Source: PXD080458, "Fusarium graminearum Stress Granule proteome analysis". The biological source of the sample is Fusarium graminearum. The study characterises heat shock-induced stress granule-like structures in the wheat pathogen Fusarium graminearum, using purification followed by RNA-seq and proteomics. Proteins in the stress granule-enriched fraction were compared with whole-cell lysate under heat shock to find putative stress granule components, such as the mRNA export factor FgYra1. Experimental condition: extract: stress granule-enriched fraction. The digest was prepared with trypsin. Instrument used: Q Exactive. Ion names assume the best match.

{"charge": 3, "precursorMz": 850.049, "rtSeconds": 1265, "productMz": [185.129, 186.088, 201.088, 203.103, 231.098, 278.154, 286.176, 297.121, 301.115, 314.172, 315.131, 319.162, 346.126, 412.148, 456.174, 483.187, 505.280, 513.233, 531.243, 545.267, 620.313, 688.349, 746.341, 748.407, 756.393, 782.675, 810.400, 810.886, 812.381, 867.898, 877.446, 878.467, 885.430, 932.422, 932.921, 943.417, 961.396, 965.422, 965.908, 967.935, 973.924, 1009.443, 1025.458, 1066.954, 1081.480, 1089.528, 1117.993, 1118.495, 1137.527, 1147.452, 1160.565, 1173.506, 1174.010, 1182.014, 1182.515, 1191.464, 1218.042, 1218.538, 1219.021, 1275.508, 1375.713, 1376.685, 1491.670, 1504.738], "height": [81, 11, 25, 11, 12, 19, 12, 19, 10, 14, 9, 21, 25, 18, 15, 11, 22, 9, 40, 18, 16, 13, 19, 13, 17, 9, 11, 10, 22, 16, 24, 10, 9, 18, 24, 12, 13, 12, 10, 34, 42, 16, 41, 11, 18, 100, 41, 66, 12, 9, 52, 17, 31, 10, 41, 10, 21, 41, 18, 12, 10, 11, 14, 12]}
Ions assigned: b2 (185.129); internal GQ (186.088); internal AE (201.088); y2 (278.154); a3 (286.176); internal EGQ-18 (297.121); internal GQD (301.115); b3 (314.172); internal EGQ (315.131); y4 (505.280); y9^2+ (545.267); y5 (620.313); y12^2+ (688.349); y6 (748.407); y15^2+ (867.898); y7 (877.446); y16^2+ (932.422); y16^2+ isotope (932.921); y17^2+ (967.935); y18^2+ (1025.458); y9 (1089.528); y20^2+ (1117.993); y20^2+ isotope (1118.495); y10 (1160.565); y21-18^2+ (1173.506); y21-17^2+ (1174.010); y21^2+ (1182.515); y22^2+ (1218.042); y22^2+ isotope (1218.538); y13 (1504.738)
Assignment: IAEGQDAEDDESKAPDEKDQVMK (0.99)
PTMs: none | Chemical formula: C103H166N28O45S | Matched intensity: 63% | Bond coverage: 16 of 22 | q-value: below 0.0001 | Protein match: GPN-loop GTPase 3 (FGRRES_15740, Q4IQT8) | Measured neutral mass: 2547.125 Da